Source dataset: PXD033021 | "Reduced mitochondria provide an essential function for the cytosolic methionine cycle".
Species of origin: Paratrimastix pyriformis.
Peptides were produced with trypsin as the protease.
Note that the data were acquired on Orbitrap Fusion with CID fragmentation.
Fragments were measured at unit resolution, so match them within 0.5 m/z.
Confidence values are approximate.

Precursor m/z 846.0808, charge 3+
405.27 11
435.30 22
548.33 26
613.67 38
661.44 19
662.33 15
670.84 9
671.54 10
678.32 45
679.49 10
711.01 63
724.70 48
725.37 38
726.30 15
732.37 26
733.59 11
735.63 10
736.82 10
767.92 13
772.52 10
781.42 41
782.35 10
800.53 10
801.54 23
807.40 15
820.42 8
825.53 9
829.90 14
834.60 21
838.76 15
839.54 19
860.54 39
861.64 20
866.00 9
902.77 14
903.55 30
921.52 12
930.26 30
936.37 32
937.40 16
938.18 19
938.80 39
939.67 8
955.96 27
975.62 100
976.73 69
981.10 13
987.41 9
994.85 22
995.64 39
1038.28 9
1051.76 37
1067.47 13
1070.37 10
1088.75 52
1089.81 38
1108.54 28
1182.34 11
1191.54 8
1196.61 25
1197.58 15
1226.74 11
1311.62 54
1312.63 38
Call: [TMT6plex]-TMTDEEMEDHLDQALILFR, probability 0.99
PTMs: a TMT 6/10/11-plex tag on the N-terminus; Chemical formula: C106[13C]4H175N26[15N]O37S2; Calculated mass: 2535.2188 Da; Precursor mass error: +0.7 ppm; Backbone bonds with an ion: 15 of 18; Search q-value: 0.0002; Protein: ABC transporter F family member 1 (PAPYR_3329, A0ABQ8UQK7); Protein positions: 422-440; Species: Paratrimastix pyriformis; Residues whose order the peaks leave open: T1-M2, L17-R19
Explained peaks: y3 (435.30), y4 (548.33), y10 2+ (613.67), y5 (661.44), y11 2+ (670.84), b4 (678.32), b4 13C (679.49), b10 2+ (724.70), y6 (732.37), y12 2+ (735.63), b11-H2O 2+ (772.52), b11 2+ (781.42), b5 (807.40), b12-H2O 2+ (829.90), b12 2+ (838.76), y7 (860.54), y7 13C (861.64), b13 2+ (902.77), y15 2+ (930.26), b6 (936.37), b6 13C (937.40), b14 2+ (938.80), y8 (975.62), y8 13C (976.73), y16 2+ (987.41), b15 2+ (994.85), y17 2+ (1038.28), b16 2+ (1051.76), b7 (1067.47), y9 (1088.75), y9 13C (1089.81), b8 (1196.61), b8 13C (1197.58), b9 (1311.62), b9 13C (1312.63)